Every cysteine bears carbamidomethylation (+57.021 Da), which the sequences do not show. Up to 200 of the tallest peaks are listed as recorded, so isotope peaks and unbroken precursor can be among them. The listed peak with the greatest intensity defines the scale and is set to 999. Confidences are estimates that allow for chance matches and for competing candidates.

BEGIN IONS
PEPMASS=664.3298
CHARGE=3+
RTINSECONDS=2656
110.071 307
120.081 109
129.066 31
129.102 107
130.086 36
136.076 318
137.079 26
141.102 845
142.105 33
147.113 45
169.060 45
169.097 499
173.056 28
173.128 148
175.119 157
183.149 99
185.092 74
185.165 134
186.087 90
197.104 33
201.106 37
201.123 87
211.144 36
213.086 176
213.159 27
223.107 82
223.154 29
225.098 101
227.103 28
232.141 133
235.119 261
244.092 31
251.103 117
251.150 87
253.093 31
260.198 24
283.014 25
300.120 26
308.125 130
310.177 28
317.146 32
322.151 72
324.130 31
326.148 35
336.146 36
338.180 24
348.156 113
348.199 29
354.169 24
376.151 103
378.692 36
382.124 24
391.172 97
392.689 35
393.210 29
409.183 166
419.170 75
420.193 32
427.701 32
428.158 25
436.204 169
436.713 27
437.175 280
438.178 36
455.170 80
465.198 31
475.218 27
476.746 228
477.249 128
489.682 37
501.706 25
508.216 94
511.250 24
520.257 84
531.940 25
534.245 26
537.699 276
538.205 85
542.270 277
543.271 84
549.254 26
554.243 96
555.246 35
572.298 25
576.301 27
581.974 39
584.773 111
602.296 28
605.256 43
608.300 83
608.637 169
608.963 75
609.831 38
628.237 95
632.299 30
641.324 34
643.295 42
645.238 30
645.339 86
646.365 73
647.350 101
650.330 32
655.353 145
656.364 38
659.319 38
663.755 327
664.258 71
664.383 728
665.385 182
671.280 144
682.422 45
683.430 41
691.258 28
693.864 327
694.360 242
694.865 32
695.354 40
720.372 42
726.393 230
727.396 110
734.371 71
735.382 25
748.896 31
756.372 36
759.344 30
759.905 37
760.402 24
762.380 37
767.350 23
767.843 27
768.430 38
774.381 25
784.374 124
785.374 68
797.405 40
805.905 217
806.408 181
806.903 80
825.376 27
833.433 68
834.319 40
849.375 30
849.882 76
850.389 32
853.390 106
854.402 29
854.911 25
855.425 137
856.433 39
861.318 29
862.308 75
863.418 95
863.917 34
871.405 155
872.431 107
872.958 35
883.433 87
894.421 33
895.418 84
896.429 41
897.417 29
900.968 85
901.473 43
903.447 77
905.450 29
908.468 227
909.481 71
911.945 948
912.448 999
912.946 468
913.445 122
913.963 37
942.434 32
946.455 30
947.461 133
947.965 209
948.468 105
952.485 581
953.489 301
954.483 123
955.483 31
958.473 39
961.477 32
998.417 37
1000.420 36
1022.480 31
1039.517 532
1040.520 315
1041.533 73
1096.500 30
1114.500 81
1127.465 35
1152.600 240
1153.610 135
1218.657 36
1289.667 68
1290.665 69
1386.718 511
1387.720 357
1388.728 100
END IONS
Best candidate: PAPDSHPHLSPEALGYFR [0.99]
Modifications: none | Elemental formula: C91H131N25O26 | Calculated monoisotopic mass: 1989.9697 Da | Bonds covered: 15 of 17 | Observed mass: 1989.968 Da | Order taken from the database: G15-F17
Annotated peaks: imm. H 110.071 | imm. F 120.081 | imm. Y 136.076 | imm. Y isotope 137.079 | a2 141.102 | a2 isotope 142.105 | b2 169.097 | internal-LS-CO 173.128 | y1 175.119 | internal-SP 185.092 | internal-SH-CO 197.104 | internal-LS 201.123 | internal-PD 213.086 | internal-HL-CO 223.154 | internal-SH 225.098 | internal-PE 227.103 | internal-HP 235.119 | internal-HL 251.150 | internal-PDS 300.120 | internal-SHP 322.151 | internal-HLS 338.180 | internal-PHL 348.199 | b8++ 420.193 | internal-PDSH 437.175 | internal-PDSH isotope 438.178 | y8++ 476.746 | y8++ isotope 477.249 | b10-H2O++ 511.250 | b10++ 520.257 | y4 542.270 | y4 isotope 543.271 | y16+++ 608.300 | y16+++ isotope 608.637 | y11++ 645.339 | y5 655.353 | y12++ 693.864 | y12++ isotope 694.360 | y12++ 2nd isotope 694.865 | y6 726.393 | y6 isotope 727.396 | y13++ 762.380 | y14++ 805.905 | y14++ isotope 806.408 | y14++ 2nd isotope 806.903 | y7 855.425 | y7 isotope 856.433 | y15++ 863.418 | y15++ isotope 863.917 | y16++ 911.945 | y16++ isotope 912.448 | y16++ 2nd isotope 912.946 | y16++ 3rd isotope 913.445 | y17++ 947.461 | y17++ isotope 947.965 | y17++ 2nd isotope 948.468 | y8 952.485 | y8 isotope 953.489 | y9-NH3 1022.480 | y9 1039.517 | y9 isotope 1040.520 | y9 2nd isotope 1041.533 | y10 1152.600 | y10 isotope 1153.610 | y11 1289.667 | y11 isotope 1290.665 | y12 1386.718 | y12 isotope 1387.720 | y12 2nd isotope 1388.728

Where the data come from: Organism(s): Homo sapiens. Fragmentation used: HCD.